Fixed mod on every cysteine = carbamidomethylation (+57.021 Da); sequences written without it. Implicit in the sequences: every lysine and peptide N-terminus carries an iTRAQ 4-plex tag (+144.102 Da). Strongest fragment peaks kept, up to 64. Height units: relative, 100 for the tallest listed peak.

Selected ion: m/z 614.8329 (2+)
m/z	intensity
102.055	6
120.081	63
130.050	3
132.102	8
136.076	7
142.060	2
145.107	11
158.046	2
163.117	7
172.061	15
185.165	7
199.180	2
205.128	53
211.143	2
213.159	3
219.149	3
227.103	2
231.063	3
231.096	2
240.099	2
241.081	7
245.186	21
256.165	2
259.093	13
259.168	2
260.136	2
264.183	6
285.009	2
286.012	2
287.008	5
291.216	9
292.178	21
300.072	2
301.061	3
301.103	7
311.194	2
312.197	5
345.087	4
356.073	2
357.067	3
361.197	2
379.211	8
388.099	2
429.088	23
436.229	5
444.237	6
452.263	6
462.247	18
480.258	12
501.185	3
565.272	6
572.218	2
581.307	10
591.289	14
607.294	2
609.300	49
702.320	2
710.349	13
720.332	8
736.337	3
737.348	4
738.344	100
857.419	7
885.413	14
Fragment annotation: y1 132.102, y2 245.186, b1 292.178, b2 379.211, b3 480.258, b4 609.300, b5 738.344, b6 885.413, b2-H2O 361.197, b3-H2O 462.247, b4-H2O 591.289, b5-H2O 720.332, a1 264.183, a3 452.263, a4 581.307, a5 710.349, a6 857.419, internal VL-CO 185.165, internal VL 213.159, internal TE 231.096, internal EE-H2O 241.081, internal EE 259.093, imm E 102.055, imm F 120.081
Peptide: FSTEEFVLL 0.99
PTMs: only the fixed ones | Calculated monoisotopic mass: 1227.6509 Da | Matched intensity: 65% | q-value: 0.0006 | Taxon: Homo sapiens | Precursor neutral mass: 1227.651 Da | Stretches of unproven order: none

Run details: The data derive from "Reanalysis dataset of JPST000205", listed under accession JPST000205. Species sampled: Homo sapiens. Recorded for this sample: strain: HCT116; material: cells; health: colorectal cancer; itraq mix: metastatic clone (116, 117) vs non-metastatic parent clone (114, 115). Proteolysis was carried out with trypsin. Measured on LTQ Orbitrap Velos.